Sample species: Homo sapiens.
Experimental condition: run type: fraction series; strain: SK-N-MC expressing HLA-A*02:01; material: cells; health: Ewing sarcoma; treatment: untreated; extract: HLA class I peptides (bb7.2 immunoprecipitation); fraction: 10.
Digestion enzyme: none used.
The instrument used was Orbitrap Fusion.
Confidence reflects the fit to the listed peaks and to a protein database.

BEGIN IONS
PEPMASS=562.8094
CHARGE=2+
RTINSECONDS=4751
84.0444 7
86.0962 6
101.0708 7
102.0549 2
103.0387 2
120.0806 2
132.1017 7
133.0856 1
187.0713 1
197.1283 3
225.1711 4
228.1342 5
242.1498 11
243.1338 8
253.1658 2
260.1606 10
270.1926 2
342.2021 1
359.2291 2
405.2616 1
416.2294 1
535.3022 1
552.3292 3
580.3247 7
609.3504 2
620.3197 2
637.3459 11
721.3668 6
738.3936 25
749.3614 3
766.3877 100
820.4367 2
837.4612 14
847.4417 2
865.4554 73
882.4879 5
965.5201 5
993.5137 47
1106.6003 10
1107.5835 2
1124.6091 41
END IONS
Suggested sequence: RIYFGEVQL
Chance of being right: 99%
Modifications: none; Error: +1.5 ppm; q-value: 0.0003; Source protein: Autophagy-related protein 13 (ATG13, O75143); Taxon: Homo sapiens; Measured neutral mass: 1123.604 Da; Order not shown by the fragments: R1-I2, Y3-F4
Peaks accounted for: 766.3877: b6, 865.4554: b7, 993.5137: b8, 1124.6091: parent, 738.3936: a6, 837.4612: a7, 637.3459: b5, 242.1498: y2-H2O, 260.1606: y2, 243.1338: y2-NH3, 84.0444: immonium E-H2O, 580.3247: b4, 101.0708: immonium Q, 132.1017: y1, 86.0962: immonium L/I, 965.5201: a8, 228.1342: internal-VQ, 749.3614: b6-NH3, 552.3292: a4, 359.2291: y3, 102.0549: immonium E, 609.3504: a5, 120.0806: immonium F, 253.1658: b2-NH3, 620.3197: b5-NH3, 270.1926: b2, 847.4417: b7-H2O, 405.2616: a3, 416.2294: b3-NH3, 187.0713: internal-GE, 342.2021: y3-NH3